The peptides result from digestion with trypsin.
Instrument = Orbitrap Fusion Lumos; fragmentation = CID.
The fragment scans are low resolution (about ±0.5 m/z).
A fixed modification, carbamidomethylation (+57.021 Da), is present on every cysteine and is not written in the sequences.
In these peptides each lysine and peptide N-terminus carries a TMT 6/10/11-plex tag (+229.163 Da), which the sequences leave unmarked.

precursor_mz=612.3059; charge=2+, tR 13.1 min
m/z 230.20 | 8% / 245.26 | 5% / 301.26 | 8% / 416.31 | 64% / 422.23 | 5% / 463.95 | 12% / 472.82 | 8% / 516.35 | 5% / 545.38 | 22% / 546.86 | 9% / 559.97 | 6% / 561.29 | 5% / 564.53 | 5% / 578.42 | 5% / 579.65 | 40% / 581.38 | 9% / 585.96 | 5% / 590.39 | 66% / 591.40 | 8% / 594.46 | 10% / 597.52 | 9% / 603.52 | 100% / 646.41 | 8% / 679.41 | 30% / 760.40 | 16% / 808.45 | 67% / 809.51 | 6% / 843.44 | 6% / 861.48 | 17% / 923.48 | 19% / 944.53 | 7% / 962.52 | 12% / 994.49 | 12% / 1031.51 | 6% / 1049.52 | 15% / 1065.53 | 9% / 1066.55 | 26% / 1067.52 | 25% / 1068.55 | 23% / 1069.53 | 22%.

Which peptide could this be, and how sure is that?
- ADETNTTSR | 99%

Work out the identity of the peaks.
- y5, 578.42
- y6 +T, 679.41
- y7 +E, 808.45
- y8 +D, 923.48
- b1 +A, 301.26
- b2 +D, 416.31
- b3 +E, 545.38
- b4 +T, 646.41
- b5 +N, 760.40
- b6 +T, 861.48
- b7 +T, 962.52
- b8 +S, 1049.52
- y2-NH3, 245.26
- y5-NH3, 561.29
- b6-H2O, 843.44
- b7-H2O, 944.53
- b8-H2O, 1031.51
- precursor-H2O(2+), 603.52
- y7 13C, 809.51

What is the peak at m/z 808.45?
The ion y7 gives the peak at m/z 808.45; it corresponds to the last 7 residues (ETNTTSR), charge 1+.

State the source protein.
MAP7 domain-containing protein 3 (MAP7D3, Q8IWC1), residues 845 to 853.

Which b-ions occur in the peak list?
b1, b2, b3, b4, b5, b6, b7 and b8.

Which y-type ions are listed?
y5, y6, y7 and y8.